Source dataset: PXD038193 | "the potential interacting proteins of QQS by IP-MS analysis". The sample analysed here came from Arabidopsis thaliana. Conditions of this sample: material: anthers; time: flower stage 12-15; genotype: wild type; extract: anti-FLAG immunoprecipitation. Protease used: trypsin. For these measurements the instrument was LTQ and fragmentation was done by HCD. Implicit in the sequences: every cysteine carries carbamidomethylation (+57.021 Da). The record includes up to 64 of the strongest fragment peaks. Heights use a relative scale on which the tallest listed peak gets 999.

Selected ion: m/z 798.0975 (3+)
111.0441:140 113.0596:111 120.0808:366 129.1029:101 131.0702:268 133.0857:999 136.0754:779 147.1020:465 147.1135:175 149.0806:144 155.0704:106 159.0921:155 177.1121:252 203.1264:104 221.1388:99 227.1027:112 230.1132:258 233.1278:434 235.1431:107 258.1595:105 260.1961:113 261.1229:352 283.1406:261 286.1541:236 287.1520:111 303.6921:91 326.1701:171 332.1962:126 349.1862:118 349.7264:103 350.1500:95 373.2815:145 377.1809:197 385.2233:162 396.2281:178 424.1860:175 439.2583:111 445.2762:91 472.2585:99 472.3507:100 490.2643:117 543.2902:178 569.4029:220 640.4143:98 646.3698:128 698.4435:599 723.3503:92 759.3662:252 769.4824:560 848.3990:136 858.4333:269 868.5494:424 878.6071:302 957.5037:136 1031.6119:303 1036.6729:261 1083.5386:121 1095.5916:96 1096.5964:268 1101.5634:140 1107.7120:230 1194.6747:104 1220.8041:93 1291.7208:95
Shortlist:
#1 PGQIFTDVVGSPYYVAPEVLLK | 99%
Monoisotopic mass: 2391.2726 Da; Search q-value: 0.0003; Precursor neutral mass: 2391.271 Da; Order not shown by the fragments: P1-Q3, T6-D7, G10-S11, P17-E18
Annotated peaks:
111.0441:140(unassigned) 113.0596:111(unassigned) 120.0808:366(F immonium) 129.1029:101(y1-H2O) 131.0702:268(unassigned) 133.0857:999(unassigned) 136.0754:779(Y immonium) 147.1020:465(unassigned) 147.1135:175(y1) 149.0806:144(unassigned) 155.0704:106(unassigned) 159.0921:155(unassigned) 177.1121:252(unassigned) 203.1264:104(unassigned) 221.1388:99(unassigned) 227.1027:112(int. PE) 230.1132:258(unassigned) 233.1278:434(int. PY-CO) 235.1431:107(unassigned) 258.1595:105(unassigned) 260.1961:113(y2) 261.1229:352(int. PY) 283.1406:261(b3) 286.1541:236(unassigned) 287.1520:111(unassigned) 303.6921:91(unassigned) 326.1701:171(int. PEV) 332.1962:126(unassigned) 349.1862:118(unassigned) 349.7264:103(y6(2+)) 350.1500:95(unassigned) 373.2815:145(y3) 377.1809:197(unassigned) 385.2233:162(unassigned) 396.2281:178(b4) 424.1860:175(int. PYY) 439.2583:111(int. PEVL) 445.2762:91(unassigned) 472.2585:99(unassigned) 472.3507:100(y4) 490.2643:117(int. QIFT) 543.2902:178(b5) 569.4029:220(unassigned) 640.4143:98(unassigned) 646.3698:128(y11(2+)) 698.4435:599(y6) 723.3503:92(unassigned) 759.3662:252(b7) 769.4824:560(y7) 848.3990:136(unassigned) 858.4333:269(b8) 868.5494:424(y8) 878.6071:302(unassigned) 957.5037:136(b9) 1031.6119:303(y9) 1036.6729:261(unassigned) 1083.5386:121(b11-H2O) 1095.5916:96(unassigned) 1096.5964:268(unassigned) 1101.5634:140(b11) 1107.7120:230(unassigned) 1194.6747:104(y10) 1220.8041:93(unassigned) 1291.7208:95(y11)